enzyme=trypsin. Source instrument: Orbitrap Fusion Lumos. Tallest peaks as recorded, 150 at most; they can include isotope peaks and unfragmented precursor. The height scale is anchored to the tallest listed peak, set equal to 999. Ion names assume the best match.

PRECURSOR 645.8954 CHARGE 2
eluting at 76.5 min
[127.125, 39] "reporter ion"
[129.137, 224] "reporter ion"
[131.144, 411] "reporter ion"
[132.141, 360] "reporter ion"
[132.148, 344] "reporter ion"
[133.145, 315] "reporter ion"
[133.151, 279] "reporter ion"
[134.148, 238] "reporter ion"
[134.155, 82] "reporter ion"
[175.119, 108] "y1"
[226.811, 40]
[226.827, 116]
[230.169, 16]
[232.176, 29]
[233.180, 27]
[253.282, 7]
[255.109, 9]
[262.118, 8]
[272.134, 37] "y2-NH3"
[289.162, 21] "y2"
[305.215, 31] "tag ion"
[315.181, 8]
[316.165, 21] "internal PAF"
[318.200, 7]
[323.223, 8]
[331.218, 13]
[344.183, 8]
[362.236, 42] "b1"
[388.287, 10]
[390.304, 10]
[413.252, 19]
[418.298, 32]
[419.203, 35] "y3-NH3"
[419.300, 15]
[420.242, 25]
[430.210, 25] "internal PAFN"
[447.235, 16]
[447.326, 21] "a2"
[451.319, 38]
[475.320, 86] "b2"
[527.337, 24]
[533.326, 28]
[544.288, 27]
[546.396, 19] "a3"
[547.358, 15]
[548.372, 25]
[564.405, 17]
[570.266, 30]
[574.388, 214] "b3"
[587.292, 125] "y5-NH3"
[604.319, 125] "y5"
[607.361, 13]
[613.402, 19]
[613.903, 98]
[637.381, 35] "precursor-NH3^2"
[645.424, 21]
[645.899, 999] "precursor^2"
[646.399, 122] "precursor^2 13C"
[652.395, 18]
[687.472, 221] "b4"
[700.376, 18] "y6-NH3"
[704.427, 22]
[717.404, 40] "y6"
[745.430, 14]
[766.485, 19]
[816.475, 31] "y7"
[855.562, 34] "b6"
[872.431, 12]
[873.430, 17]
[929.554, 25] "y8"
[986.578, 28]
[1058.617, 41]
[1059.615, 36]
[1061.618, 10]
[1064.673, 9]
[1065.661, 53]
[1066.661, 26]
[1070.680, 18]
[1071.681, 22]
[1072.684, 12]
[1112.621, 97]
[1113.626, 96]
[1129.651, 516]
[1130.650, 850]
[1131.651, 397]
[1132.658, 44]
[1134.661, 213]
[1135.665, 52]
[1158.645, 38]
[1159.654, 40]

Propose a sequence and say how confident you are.
(tmtpro)-GLVIPAFNR 99%

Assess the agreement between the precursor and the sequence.
-1.4 ppm, based on a calculated m/z of 645.8963.

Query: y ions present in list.
y1, y2, y5, y6, y7 and y8.

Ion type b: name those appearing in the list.
b1, b2, b3, b4 and b6.

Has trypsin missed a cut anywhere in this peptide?
Zero.